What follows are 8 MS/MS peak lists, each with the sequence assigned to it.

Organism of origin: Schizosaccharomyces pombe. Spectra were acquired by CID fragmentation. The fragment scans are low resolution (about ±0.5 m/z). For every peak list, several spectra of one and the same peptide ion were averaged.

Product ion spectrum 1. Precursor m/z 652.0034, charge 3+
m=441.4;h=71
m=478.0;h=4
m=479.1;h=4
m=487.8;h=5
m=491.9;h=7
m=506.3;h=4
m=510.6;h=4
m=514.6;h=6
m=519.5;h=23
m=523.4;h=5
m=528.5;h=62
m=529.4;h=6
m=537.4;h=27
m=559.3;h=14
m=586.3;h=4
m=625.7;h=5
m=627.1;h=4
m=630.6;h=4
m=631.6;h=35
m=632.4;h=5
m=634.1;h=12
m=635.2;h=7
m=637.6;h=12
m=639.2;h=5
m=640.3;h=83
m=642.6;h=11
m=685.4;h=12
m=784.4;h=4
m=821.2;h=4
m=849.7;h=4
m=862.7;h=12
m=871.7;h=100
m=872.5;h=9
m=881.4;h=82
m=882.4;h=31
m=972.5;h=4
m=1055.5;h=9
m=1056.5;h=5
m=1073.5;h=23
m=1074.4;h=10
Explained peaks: {"685.4": "y5", "784.4": "y6 +V", "881.4": "y7 +P", "441.4": "y7^2", "491.9": "y8^2 +T", "821.2": "y13^2", "871.7": "y14^2 +T", "972.5": "b8", "1073.5": "b9 +T", "537.4": "b9^2", "862.7": "y14-H2O^2", "1055.5": "b9-H2O", "528.5": "b9-H2O^2", "882.4": "y7 iso1", "1056.5": "b9-H2O iso1", "1074.4": "b9 iso1"}
Rank 1: LVTYHEQTTPVVEFYK
Conf.: 90%
Theoretical neutral mass: 1952.9884 Da | Organism: Schizosaccharomyces pombe

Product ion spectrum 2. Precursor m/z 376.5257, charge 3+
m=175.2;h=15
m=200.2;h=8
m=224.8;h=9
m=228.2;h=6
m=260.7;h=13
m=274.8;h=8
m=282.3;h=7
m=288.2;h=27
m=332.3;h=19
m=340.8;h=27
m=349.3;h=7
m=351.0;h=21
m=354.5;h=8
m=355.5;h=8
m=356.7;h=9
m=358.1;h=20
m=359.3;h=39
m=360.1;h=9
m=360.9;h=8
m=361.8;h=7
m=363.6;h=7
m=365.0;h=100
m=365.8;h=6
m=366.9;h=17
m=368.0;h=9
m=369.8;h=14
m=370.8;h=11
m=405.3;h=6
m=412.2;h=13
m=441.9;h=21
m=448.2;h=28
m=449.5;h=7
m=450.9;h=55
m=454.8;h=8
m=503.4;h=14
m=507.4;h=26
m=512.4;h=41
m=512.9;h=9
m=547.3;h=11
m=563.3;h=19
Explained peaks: {"175.2": "y1 +R", "288.2": "y2 +L", "448.2": "y3 +C[+57.0215]", "224.8": "y3^2", "563.3": "y4 +D", "282.3": "y4^2", "450.9": "y7^2 +HLS", "507.4": "y8^2 +L", "228.2": "b2 +NL", "340.8": "b6^2", "547.3": "b5-H2O", "200.2": "a2"}
Rank 1: NLHLSDC[+57.0215]LR
Conf.: 99%
Theoretical neutral mass: 1126.5553 Da | Organism: Schizosaccharomyces pombe

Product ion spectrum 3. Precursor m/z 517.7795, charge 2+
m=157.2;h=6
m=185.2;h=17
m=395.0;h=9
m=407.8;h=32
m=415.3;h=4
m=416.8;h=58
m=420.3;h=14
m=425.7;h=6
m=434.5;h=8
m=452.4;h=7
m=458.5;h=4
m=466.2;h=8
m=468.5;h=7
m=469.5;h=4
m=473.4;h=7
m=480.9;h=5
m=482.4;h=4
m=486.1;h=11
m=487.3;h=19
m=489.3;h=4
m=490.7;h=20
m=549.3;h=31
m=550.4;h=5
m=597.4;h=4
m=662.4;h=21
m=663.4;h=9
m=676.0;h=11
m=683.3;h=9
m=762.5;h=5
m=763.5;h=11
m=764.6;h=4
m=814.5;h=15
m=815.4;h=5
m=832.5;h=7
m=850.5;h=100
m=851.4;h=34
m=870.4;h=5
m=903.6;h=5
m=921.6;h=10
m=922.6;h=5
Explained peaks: {"420.3": "y3 +SWK", "549.3": "y4 +E", "662.4": "y5 +I", "763.5": "y6 +T", "850.5": "y7 +S", "425.7": "y7^2", "921.6": "y8 +A", "185.2": "b2 +LA", "832.5": "y7-H2O", "416.8": "y7-H2O^2", "903.6": "y8-H2O", "452.4": "y8-H2O^2", "597.4": "b6-H2O", "870.4": "b8-H2O", "157.2": "a2", "550.4": "y4 iso1", "663.4": "y5 iso1", "764.6": "y6 iso1", "851.4": "y7 iso1", "922.6": "y8 iso1"}
Rank 1: LASTIESWK
Conf.: 99%
Theoretical neutral mass: 1033.5444 Da | Organism: Schizosaccharomyces pombe

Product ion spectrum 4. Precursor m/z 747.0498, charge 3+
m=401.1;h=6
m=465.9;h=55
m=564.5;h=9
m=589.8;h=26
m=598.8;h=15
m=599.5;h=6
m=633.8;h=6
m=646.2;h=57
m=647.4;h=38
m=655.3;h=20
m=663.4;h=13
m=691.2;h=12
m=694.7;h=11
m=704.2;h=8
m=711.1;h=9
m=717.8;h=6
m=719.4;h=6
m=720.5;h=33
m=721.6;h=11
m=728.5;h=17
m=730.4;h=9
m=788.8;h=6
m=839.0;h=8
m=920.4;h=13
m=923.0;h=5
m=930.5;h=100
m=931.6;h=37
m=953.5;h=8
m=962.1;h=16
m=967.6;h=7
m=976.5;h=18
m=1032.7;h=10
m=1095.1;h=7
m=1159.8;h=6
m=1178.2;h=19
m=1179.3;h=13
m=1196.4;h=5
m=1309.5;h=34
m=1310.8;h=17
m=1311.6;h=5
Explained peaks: {"401.1": "y3 +LLR", "663.4": "y5 +VY", "720.5": "y6 +G", "930.5": "y8 +PL", "465.9": "y8^2", "711.1": "y12^2", "704.2": "b6", "1196.4": "b10", "598.8": "b10^2", "1309.5": "b11 +I", "655.3": "b11^2", "788.8": "b14^2 +PLG", "920.4": "b16^2 +VY", "976.5": "b17^2 +L", "589.8": "b10-H2O^2", "646.2": "b11-H2O^2", "694.7": "b12-H2O^2", "967.6": "b17-H2O^2", "564.5": "y4 or y10-NH3^2", "721.6": "y6 iso1", "931.6": "y8 iso1"}
Rank 1: IISM[+15.9949]DQDM[+15.9949]ETIPLGVYLLR
Conf.: 99%
Theoretical neutral mass: 2238.1276 Da | Organism: Schizosaccharomyces pombe

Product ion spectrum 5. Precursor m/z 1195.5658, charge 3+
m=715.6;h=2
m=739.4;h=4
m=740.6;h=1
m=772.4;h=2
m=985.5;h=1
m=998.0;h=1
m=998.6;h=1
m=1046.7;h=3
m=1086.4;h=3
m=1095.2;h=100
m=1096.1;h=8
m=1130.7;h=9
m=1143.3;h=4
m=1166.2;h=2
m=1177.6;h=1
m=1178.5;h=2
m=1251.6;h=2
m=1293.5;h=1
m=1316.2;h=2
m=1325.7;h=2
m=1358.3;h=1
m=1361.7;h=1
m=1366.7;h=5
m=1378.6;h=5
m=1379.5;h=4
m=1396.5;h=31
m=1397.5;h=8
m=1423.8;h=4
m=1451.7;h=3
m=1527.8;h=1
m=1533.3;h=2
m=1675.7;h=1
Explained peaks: {"739.4": "y9", "1046.7": "y25^2", "1095.2": "y26^2 +P", "1130.7": "y27^2 +A", "1366.7": "y32^2", "1451.7": "y34^2 +GI", "1325.7": "b12", "1396.5": "b13 +A", "1378.6": "b13-H2O", "740.6": "y9 iso1", "1379.5": "b13-H2O iso1", "1397.5": "b13 iso1"}
Rank 1: LYDQYGITEGNAAPPPPGAEGGPGAGFGGFPGAGPGGAR
Conf.: 90%
Theoretical neutral mass: 3583.6757 Da | Organism: Schizosaccharomyces pombe

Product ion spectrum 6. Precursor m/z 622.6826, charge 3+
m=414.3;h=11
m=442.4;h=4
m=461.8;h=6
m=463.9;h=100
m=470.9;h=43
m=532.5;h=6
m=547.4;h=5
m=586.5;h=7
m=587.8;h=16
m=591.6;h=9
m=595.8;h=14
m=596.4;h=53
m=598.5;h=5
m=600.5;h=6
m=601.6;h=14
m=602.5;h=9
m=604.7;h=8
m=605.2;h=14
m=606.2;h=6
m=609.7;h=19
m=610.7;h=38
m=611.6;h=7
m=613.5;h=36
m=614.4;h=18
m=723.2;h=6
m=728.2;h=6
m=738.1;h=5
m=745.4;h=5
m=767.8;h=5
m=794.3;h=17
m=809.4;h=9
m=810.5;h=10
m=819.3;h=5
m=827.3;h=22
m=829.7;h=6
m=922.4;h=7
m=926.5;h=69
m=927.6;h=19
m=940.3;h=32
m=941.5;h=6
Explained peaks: {"926.5": "y9", "463.9": "y9^2", "728.2": "b7", "827.3": "b8 +V", "414.3": "b8^2", "940.3": "b9 +I", "470.9": "b9^2", "767.8": "b15^2", "809.4": "b8-H2O", "922.4": "b9-H2O", "461.8": "b9-H2O^2", "927.6": "y9 iso1"}
Rank 1: QTLGAQEVIPPSVLTNAK
Conf.: 90%
Theoretical neutral mass: 1865.0258 Da | Organism: Schizosaccharomyces pombe

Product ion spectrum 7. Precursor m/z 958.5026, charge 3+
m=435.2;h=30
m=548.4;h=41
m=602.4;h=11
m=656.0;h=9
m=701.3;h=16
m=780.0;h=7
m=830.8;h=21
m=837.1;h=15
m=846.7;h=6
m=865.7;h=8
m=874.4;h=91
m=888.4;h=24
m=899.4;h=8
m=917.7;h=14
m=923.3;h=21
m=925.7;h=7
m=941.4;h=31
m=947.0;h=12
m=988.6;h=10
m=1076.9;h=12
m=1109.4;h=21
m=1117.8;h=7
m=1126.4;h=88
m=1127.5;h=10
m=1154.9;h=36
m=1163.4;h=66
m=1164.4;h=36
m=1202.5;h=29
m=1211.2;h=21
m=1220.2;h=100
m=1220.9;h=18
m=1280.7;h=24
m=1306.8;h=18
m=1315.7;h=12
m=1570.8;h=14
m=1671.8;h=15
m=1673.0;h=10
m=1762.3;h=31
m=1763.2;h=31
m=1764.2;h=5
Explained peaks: {"435.2": "y3 +PYR", "548.4": "y4 +L", "1202.5": "y10", "1315.7": "y11 +L", "830.8": "y14^2 +PTF", "874.4": "y15^2 +S", "899.4": "b8", "1126.4": "b10 +NI", "656.0": "b12^2 +SP", "780.0": "b14^2 +TF", "1671.8": "b15 +L", "1163.4": "b21^2", "1220.2": "b22^2 +L", "865.7": "y15-H2O^2", "1154.9": "b21-H2O^2", "1211.2": "b22-H2O^2", "1109.4": "y19^2 or b10-NH3", "1127.5": "b10 iso1", "1673.0": "b15 iso1"}
Rank 1: SNILDLDQNISPTFLPDIDTLLPYR
Conf.: 90%
Theoretical neutral mass: 2872.4858 Da | Organism: Schizosaccharomyces pombe

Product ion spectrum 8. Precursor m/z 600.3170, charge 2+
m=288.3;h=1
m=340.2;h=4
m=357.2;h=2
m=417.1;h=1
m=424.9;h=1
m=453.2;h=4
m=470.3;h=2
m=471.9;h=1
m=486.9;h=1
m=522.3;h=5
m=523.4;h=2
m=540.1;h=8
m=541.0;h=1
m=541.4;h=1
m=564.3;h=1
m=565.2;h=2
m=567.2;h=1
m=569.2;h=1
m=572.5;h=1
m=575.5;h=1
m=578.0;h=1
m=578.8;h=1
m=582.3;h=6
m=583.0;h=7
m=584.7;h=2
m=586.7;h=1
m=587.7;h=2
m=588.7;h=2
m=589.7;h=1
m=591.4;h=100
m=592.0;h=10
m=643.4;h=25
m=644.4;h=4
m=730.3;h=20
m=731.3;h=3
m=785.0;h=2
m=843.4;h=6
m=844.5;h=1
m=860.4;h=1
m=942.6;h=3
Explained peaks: {"643.4": "y5", "730.3": "y6 +S", "843.4": "y7 +L", "942.6": "y8 +V", "357.2": "b3 +QEV", "340.2": "b3-NH3", "453.2": "b4-NH3", "540.1": "b5-NH3", "591.4": "parent-H2O^2", "541.0": "b5-NH3 iso1", "644.4": "y5 iso1", "731.3": "y6 iso1", "844.5": "y7 iso1"}
Rank 1: QEVLSPEELR
Conf.: 99%
Theoretical neutral mass: 1198.6194 Da | Organism: Schizosaccharomyces pombe